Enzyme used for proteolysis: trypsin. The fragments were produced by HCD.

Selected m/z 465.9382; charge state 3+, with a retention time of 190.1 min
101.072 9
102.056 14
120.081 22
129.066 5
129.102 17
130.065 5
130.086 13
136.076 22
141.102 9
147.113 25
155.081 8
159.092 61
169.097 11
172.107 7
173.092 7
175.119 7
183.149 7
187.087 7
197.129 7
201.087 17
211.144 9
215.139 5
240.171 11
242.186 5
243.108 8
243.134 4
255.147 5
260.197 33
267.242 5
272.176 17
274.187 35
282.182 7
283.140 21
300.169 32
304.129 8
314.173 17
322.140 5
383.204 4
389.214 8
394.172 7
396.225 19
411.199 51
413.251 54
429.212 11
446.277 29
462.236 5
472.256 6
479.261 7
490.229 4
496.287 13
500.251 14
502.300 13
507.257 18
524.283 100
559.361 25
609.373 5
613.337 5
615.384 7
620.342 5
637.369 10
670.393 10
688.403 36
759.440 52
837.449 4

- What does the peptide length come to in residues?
  A total of 12 residues.

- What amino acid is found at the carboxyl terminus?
  Residue: lysine (K).

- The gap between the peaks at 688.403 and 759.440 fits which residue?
  Spacing 71.037 -> alanine (A), residue mass 71.037.

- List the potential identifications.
  IPANQLAELWLK (confidence 99%)

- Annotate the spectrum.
  147.113: y1 +K, 260.197: y2 +L, 446.277: y3 +W, 559.361: y4 +L, 688.403: y5 +E, 759.440: y6 +A, 211.144: b2 +IP, 282.182: b3 +A, 396.225: b4 +N, 524.283: b5 +Q, 637.369: b6 +L, 837.449: b8 +AE, 129.102: y1-H2O, 130.086: y1-NH3, 242.186: y2-H2O, 670.393: y5-H2O, 507.257: b5-NH3, 620.342: b6-NH3, 183.149: a2, 496.287: a5, 609.373: a6, 141.102: int(PA-CO), 169.097: int(PA), 173.092: int(AE-CO), 201.087: int(AE), 215.139: int(EL-CO), 243.108: int(NQ), 243.134: int(EL), 272.176: int(LW-CO), 283.140: int(PAN), 300.169: int(LW), 314.173: int(LAE), 411.199: int(PANQ), 429.212: int(ELW), 500.251: int(AELW), 101.072: immonium Q, 102.056: immonium E, 159.092: immonium W

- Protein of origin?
  Myoferlin (MYOF, Q9NZM1), residues 682 to 693.

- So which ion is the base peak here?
  m/z 524.283: b5, the first 5 residues (IPANQ), charge 1+.

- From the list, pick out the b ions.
  b2, b3, b4, b5, b6 and b8.

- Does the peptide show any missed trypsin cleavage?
  Missed sites: 0.